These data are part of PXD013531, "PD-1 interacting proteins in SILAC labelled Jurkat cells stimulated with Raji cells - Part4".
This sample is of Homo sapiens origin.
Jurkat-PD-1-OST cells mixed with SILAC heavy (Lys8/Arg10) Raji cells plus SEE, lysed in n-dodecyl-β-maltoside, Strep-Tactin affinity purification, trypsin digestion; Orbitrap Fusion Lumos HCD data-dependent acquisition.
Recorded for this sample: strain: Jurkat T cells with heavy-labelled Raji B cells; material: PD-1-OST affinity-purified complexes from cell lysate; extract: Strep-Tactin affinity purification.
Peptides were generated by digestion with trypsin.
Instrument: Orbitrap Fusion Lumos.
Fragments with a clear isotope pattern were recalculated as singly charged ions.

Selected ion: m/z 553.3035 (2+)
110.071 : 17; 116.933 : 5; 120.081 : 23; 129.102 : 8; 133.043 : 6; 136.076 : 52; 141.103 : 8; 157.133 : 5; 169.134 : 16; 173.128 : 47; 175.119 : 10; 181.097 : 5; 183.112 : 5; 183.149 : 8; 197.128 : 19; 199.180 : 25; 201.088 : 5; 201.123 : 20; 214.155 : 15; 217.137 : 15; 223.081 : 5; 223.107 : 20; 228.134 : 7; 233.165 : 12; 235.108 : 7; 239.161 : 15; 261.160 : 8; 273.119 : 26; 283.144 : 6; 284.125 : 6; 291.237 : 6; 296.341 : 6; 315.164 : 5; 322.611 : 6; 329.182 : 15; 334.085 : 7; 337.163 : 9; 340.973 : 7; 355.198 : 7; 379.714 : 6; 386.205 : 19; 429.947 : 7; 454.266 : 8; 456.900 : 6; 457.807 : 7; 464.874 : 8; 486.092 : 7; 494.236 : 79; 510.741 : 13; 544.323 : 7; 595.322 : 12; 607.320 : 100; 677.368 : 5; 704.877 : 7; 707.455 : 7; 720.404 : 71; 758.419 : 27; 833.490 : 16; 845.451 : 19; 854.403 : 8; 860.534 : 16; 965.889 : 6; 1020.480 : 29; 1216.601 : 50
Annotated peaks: 175.119 y(1) +R | 494.236 y(4) +GFD | 607.320 y(5) +L | 720.404 y(6) +L | 833.490 y(7) +L | 273.119 b(3) +ASN | 386.205 b(4) +L | 315.164 internal SNL | 120.081 immonium F
Leading candidate: ASNLLLGFDR
How sure: high, 85%
PTMs: none
Formula: C49H80N14O15
Backbone bonds with an ion: 5 of 9
Order not fixed by the main ion series: A1-N3, G7-D9